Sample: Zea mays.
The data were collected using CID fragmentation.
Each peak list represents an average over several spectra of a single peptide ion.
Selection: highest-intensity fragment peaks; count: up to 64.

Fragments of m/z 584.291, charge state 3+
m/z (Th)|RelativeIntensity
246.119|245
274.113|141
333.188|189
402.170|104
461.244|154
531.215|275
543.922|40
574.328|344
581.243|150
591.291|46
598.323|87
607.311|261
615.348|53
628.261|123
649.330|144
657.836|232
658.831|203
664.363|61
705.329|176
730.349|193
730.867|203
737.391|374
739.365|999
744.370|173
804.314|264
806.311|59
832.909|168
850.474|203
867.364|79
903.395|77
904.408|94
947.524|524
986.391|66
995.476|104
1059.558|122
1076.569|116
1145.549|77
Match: SWYTHEPLYLQWK [0.99]
Backbone bonds with an ion: 10 of 12
Residues the ladder does not order: S1-W2, W12-K13
Matched peaks:
a2+: 246.12
b2+: 274.11
y2+: 333.19
internal YTH: 402.17
y3+: 461.24
internal YTHE: 531.22
y4+: 574.33
internal YLQW: 591.29
y9++: 607.31
internal PLYLQ: 615.35
y10-NH3++: 649.33
y10++: 657.84
y11-NH3++: 730.87
y5+: 737.39
y11++: 739.37
b6+: 804.31
y6+: 850.47
y7+: 947.52
y8+: 1076.57